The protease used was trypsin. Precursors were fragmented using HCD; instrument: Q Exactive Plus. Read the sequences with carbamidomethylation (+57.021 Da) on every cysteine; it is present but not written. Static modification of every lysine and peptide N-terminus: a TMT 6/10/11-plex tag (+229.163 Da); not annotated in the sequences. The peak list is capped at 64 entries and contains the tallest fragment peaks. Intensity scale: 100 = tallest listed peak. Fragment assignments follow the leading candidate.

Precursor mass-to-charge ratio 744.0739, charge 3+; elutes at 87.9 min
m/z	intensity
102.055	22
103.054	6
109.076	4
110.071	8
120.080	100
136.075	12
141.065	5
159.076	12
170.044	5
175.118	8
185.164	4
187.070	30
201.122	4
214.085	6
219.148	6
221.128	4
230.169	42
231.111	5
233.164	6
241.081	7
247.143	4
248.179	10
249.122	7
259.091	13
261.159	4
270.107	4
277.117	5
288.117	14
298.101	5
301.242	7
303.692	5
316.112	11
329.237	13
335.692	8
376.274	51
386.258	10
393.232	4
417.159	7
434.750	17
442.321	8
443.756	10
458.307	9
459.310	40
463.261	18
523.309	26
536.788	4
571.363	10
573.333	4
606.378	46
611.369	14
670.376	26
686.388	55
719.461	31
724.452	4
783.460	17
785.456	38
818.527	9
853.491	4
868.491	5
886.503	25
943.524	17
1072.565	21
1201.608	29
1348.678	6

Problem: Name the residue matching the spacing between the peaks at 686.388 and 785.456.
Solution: The step is 99.068; valine (V) has residue mass 99.068 and matches it.

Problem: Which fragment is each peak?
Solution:
mz,ion
376.274,y1
523.309,y2
670.376,y3
335.692,y3²⁺
783.460,y4
329.237,b1
442.321,b2
571.363,b3
686.388,b4
785.456,b5
886.503,b6
943.524,b7
1072.565,b8
1201.608,b9
1348.678,b10
459.310,y2-CH4SO
606.378,y3-CH4SO
303.692,y3-CH4SO²⁺
719.461,y4-CH4SO
818.527,y5-CH4SO
868.491,b6-H2O
301.242,a1
141.065,internal TG-H2O
159.076,internal TG
187.070,internal GE
201.122,internal VT
219.148,internal FV-CO
233.164,internal LF-CO
241.081,internal EE-H2O
247.143,internal FV
249.122,internal EF-CO
259.091,internal EE
261.159,internal LF
270.107,internal TGE-H2O
277.117,internal EF
288.117,internal TGE
298.101,internal GEE-H2O
316.112,internal GEE
417.159,internal TGEE
102.055,imm E
120.080,imm F
230.169,intact tag

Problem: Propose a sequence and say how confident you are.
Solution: {"VLEDVTGEEFVLFM[+15.9949]K": "99%"}

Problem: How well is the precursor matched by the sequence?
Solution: With a calculated m/z of 744.0742, the error comes to -0.4 ppm.

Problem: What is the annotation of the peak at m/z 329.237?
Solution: At m/z 329.237 the ion is b1, which denotes the first residue (V), charge 1+.

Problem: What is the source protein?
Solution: Apoptosis inhibitor 5 (Api5, O35841), residues 182 to 196.